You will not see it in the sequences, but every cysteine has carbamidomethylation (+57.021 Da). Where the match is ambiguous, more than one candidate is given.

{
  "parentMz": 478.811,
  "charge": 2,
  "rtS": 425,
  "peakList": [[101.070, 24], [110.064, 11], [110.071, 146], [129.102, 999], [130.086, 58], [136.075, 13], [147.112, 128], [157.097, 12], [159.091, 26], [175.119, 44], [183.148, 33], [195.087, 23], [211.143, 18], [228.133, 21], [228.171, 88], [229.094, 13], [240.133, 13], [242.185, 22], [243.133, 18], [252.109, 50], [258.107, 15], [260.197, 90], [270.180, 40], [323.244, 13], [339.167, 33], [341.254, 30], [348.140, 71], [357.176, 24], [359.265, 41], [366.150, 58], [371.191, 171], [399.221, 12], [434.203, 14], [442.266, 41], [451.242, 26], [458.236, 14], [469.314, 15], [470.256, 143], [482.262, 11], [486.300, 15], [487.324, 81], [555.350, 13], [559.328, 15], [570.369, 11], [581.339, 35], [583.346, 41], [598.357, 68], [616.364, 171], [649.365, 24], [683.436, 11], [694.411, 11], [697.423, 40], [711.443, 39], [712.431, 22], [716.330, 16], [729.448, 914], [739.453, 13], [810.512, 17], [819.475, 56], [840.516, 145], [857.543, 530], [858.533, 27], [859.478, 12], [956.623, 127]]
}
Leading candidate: VKLEQVLK - 0.99
Formula: C44H81N11O12; Calculated mass: 955.6066 Da; Bond coverage: 7 of 7; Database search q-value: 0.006; Neutral mass: 955.607 Da; Order not fixed by the main ion series: none
Annotated peaks:
ion	m/z
y1	147.11
y2	260.20
y3	359.27
y4	487.32
y5	616.36
y6	729.45
y7	857.54
b2	228.17
b3	341.25
b5	598.36
b6	697.42
b7	810.51
y1-18	129.10
y1-17	130.09
y2-18	242.19
y4-18	469.31
y6-18	711.44
y7-17	840.52
b2-17	211.14
b3-18	323.24
internal-QV	228.13
internal-LE	243.13
internal-EQ	258.11
internal-EQV-18	339.17
internal-EQV	357.18
internal-LEQ	371.19
imm(Q)	101.07

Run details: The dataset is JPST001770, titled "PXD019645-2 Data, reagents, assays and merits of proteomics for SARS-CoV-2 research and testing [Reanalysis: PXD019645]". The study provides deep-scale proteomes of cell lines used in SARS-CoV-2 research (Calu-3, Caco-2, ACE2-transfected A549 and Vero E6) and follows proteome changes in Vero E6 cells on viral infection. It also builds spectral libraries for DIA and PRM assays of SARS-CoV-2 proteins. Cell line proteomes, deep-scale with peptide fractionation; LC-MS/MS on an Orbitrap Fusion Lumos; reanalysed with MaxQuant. The enzyme used for digestion was trypsin. Mass spectrometer used: Orbitrap Fusion Lumos.